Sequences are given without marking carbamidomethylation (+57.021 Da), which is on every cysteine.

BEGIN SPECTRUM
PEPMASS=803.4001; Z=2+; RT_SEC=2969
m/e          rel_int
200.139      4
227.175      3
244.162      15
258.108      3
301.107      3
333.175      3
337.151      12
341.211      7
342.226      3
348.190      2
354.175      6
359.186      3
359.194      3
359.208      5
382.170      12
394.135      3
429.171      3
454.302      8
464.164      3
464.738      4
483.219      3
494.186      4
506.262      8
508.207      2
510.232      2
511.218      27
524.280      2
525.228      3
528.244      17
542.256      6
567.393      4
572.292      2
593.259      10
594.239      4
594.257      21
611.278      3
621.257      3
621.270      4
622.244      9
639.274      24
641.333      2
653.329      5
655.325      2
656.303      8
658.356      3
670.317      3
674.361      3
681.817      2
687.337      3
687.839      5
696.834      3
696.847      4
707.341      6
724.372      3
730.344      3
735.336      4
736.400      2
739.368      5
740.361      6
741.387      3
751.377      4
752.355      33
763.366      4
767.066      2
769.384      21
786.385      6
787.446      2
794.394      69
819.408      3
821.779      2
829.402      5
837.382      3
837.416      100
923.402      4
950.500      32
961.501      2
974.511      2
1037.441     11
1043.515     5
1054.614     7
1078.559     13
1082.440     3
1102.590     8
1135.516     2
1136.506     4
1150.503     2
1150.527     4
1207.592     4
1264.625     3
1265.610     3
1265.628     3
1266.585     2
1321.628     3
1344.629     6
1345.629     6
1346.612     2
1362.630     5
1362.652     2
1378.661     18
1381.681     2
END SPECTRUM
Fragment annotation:
- y(2) +PK, 244.162
- y(3) +D, 359.194
- y(4) +F, 506.262
- y(5) +F, 653.329
- y(6) +S, 740.361
- y(7) +P, 837.416
- y(8) +L, 950.500
- y(9) +Q, 1078.559
- y(10) +E, 1207.592
- y(11) +N, 1321.628
- y(12) +G, 1378.661
- y(13)++ +V, 739.368
- b(5), 528.244
- b(6) +Q, 656.303
- b(7) +L, 769.384
- b(12), 1362.630
- y(7)-H2O, 819.408
- b(4)-NH3, 382.170
- b(5)-H2O, 510.232
- b(5)-NH3, 511.218
- b(6)-NH3, 639.274
- b(7)-H2O, 751.377
- b(7)-NH3, 752.355
- b(12)-H2O, 1344.629
- a(2), 200.139
- a(7), 741.387
- precursor-H2O++, 794.394
- internal EQ, 258.108
- internal GNEQ, 429.171
- internal PSFFD, 594.257
- b(12)-H2O isotope, 1345.629
Assignment: QVGNEQLPSFFDPK [99%]
Elemental formula: C73H108N18O23; Error: +1.4 ppm; Bonds covered: 12 of 13; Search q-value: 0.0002; From protein: Tubulin-like protein CetZ (NEF87_000709, A0ABY6HLN9); Location: 74-87

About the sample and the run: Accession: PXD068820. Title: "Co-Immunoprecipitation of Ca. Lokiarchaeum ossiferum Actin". Sample from Candidatus Lokiarchaeum ossiferum. Digestion was done with trypsin. The experiment used timsTOF HT as its mass spectrometer.